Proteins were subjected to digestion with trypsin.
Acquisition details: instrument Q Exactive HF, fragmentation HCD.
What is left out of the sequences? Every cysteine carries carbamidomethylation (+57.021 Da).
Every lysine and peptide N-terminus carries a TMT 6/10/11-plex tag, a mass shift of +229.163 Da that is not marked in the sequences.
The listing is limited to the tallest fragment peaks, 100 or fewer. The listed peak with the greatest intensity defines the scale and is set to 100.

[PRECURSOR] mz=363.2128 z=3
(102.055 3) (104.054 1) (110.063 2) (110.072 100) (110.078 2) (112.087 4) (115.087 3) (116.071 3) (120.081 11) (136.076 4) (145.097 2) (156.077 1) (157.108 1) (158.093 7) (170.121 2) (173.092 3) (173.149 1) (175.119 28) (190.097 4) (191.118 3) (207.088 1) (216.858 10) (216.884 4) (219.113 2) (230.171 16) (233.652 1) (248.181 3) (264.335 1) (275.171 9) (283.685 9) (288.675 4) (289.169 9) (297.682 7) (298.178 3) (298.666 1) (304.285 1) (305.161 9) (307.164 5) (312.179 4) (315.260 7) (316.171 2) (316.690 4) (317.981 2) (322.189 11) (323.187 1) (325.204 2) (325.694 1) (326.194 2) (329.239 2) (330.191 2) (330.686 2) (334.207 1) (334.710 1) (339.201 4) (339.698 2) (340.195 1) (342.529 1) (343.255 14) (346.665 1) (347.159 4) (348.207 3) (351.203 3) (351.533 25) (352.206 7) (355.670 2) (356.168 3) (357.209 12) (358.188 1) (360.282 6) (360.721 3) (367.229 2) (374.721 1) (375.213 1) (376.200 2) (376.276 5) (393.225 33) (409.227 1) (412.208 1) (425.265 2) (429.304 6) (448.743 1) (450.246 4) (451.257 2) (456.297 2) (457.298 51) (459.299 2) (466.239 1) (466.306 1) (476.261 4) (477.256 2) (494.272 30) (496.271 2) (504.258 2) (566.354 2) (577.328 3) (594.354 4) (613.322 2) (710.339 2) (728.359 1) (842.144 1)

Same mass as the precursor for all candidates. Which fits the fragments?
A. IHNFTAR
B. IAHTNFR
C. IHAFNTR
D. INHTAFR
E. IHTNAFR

Answer: D
Series b and y, matched ions: 5 for A, 3 for B, 2 for C, 10 for D and 5 for E.

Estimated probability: 0.99
Fragment ions:
- immonium H, 110.072
- immonium R-17, 112.087
- immonium F, 120.081
- internal TA-28, 145.097
- y(1)-18, 157.108
- y(1)-17, 158.093
- internal TA, 173.092
- y(1), 175.119
- internal AF-28, 191.118
- internal AF, 219.113
- intact tag, 230.171
- b(3)-18^2+, 288.675
- b(3)-17^2+, 289.169
- b(3)^2+, 297.682
- y(2)-17, 305.161
- y(5)-18^2+, 307.164
- a(1), 315.260
- y(5)^2+, 316.171
- y(2), 322.189
- b(4)-18^2+, 339.201
- b(1), 343.255
- b(4)^2+, 348.207
- precursor-18^3+, 357.209
- b(5)-18^2+, 374.721
- b(5)-17^2+, 375.213
- y(3)-17, 376.200
- y(3), 393.225
- a(2), 429.304
- b(6)-17^2+, 448.743
- b(2), 457.298
- y(4)-18, 476.261
- y(4), 494.272
- b(3)-17, 577.328
- b(3), 594.354
- y(5)-18, 613.322